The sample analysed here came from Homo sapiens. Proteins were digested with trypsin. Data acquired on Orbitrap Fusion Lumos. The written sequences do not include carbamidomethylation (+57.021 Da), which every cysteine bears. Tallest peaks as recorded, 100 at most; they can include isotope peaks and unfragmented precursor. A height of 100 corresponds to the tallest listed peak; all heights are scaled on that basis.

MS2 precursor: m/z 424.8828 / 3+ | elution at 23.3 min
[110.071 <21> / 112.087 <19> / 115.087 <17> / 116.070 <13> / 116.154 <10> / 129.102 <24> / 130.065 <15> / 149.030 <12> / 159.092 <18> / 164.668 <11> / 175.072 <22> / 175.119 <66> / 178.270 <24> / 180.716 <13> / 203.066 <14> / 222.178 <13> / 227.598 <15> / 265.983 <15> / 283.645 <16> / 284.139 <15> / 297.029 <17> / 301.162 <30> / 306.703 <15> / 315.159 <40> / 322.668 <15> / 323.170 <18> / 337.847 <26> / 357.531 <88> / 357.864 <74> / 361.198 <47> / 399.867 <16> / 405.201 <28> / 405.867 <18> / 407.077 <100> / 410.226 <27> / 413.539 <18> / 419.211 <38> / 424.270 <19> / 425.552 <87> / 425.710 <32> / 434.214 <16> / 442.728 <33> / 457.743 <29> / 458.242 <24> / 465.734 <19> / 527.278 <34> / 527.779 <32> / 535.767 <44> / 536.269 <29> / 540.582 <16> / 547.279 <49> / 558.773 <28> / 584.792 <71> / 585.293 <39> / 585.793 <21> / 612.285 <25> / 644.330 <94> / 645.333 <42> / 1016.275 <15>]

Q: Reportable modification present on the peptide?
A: Negative.

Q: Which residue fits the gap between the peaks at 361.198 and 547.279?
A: Gap: 186.081 | Match: tryptophan (W) | Residue mass: 186.079

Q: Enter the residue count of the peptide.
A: Peptide length = 9 residues.

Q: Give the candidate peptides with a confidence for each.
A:
1) SDRNRPWWR [almost certain]

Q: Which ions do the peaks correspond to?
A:
mz,ion
175.119,y1
361.198,y2
547.279,y3
644.330,y4
322.668,y4^2
457.743,y6^2
357.531,y7^3
203.066,b2
315.159,b5^2
527.278,y7-17^2
584.792,y8-17^2
612.285,b5-17
175.072,a2
419.211,prec-17^3
284.139,internal PW
112.087,imm R-17
159.092,imm W
357.864,y7^3 13C
458.242,y6^2 13C
527.779,y7-17^2 13C
585.293,y8-17^2 13C
585.793,y8-17^2 13C2
645.333,y4 13C